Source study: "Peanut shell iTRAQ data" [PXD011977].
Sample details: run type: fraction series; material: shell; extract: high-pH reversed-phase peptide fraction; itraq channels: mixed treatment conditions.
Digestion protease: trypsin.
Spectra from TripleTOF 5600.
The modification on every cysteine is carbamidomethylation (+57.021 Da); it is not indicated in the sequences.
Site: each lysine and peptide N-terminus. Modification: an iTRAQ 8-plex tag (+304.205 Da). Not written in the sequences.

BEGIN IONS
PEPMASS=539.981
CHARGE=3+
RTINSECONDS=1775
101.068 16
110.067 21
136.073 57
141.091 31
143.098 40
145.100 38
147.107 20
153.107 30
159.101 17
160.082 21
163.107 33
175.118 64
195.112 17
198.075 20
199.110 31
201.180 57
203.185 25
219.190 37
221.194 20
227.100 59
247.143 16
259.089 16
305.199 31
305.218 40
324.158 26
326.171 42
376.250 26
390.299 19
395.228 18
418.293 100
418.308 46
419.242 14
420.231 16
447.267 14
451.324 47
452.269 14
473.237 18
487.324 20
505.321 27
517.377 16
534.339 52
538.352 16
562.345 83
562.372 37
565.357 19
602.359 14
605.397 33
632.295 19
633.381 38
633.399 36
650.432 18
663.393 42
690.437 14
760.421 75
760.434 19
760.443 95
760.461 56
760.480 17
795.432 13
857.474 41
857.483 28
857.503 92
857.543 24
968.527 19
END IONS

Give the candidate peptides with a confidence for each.
LSGAQPPEVFLR
Posterior probability: 0.99

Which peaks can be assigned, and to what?
175.118 y1, 534.339 y4, 663.393 y5, 760.434 y6, 857.483 y7, 418.293 b1, 505.321 b2, 562.345 b3, 633.381 b4, 968.527 y8-NH3, 487.324 b2-H2O, 390.299 a1, 326.171 internal PEV, 473.237 internal PEVF